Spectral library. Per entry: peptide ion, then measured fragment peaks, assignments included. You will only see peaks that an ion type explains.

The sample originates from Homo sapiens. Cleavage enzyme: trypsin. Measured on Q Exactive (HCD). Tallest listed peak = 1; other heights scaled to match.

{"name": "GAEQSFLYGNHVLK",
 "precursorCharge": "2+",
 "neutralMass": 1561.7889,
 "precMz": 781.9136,
 "peak_list": [[110.073, 0.38, "immonium H"], [129.068, 0.53, "b2"], [129.103, 0.33, "y1-H2O"], [130.088, 0.18, "y1-NH3"], [136.077, 0.53, "immonium Y"], [147.115, 0.36, "y1"], [240.101, 0.29, "b3-H2O"], [258.110, 0.61, "b3"], [260.201, 0.20, "y2"], [408.205, 0.18, "internal GNHV"], [667.396, 0.66, "y6"], [830.458, 1.00, "y7"], [943.541, 0.83, "y8"], [1090.619, 0.52, "y9"], [1177.661, 0.71, "y10"]]}
Est. probability: 99%